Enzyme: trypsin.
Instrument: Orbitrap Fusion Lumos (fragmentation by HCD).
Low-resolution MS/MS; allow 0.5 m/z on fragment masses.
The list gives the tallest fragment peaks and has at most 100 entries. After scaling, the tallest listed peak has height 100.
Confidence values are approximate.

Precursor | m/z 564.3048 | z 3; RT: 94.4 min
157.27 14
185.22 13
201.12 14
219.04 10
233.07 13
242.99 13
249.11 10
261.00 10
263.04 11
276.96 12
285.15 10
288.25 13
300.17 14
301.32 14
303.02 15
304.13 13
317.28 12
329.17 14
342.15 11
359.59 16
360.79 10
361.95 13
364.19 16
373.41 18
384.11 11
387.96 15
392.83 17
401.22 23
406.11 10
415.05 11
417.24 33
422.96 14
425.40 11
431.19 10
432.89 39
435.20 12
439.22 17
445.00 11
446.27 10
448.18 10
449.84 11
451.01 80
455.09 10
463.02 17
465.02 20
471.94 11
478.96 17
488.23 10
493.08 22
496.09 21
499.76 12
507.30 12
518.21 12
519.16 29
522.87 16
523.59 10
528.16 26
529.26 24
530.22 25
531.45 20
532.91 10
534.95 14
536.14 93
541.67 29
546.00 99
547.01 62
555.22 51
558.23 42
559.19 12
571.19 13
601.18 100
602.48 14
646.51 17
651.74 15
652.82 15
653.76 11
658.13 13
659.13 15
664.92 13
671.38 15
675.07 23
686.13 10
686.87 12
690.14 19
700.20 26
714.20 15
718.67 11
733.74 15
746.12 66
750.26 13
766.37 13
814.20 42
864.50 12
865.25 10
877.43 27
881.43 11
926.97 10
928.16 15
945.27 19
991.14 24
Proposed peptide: GRGAVSFAMNVAEILR 99%
Modifications: none | Share of listed intensity explained: 28% | Backbone bonds with an ion: 7 of 15 | Measured neutral mass: 1689.893 Da
Ion assignments:
- y3, 401.22
- y4, 530.22
- y5, 601.18
- y6, 700.20
- y7, 814.20
- y8, 945.27
- b6, 528.16
- b8, 746.12
- b9²⁺, 439.22
- b10, 991.14
- b10²⁺, 496.09
- b11²⁺, 546.00
- a3, 242.99
- b7 or y12²⁺, 675.07
- precursor-H2O³⁺, 558.23